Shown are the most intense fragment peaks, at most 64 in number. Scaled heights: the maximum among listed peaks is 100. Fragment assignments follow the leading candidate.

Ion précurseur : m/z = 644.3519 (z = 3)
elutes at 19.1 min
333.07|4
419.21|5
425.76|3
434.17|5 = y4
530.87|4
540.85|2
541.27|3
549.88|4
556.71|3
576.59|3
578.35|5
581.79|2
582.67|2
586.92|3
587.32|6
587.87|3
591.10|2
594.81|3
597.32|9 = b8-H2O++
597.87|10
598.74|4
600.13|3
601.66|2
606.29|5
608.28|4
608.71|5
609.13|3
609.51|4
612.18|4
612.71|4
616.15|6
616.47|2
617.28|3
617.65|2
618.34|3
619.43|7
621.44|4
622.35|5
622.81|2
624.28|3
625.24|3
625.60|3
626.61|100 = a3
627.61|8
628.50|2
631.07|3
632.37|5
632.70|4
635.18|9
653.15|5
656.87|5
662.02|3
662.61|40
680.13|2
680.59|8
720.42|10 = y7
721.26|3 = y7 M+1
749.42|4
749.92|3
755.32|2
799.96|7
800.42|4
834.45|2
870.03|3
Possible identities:
- (tmtpro)-TFTTIETITNATSAR | 0.90
Monoisotopic mass: 1930.0332 Da
Backbone bonds with an ion: 2 of 14
Protein match: Glucose-6-phosphate isomerase (pgi, A0A291Q622)
Position in protein: 212-226
Protein's organism: Streptomyces formicae
Observed mass: 1930.034 Da
Order not shown by the fragments: T1-I8, T9-A11, T12-R15

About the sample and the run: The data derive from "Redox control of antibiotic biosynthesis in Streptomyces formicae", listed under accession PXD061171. Taxon: Streptomyces formicae. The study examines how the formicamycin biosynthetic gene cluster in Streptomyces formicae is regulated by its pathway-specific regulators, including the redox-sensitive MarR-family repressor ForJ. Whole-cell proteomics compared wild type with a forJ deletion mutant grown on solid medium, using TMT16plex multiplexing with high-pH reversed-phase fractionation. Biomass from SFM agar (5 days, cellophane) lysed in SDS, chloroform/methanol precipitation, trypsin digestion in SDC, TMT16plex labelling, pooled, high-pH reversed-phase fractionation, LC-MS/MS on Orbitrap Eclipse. Sample conditions: material: whole-cell biomass; medium: SFM agar; time: 5 days growth. Proteolytic enzyme: trypsin. The fragmentation method was CID, and the measurements were made on Orbitrap Eclipse. Fragment m/z values are accurate only to about 0.5.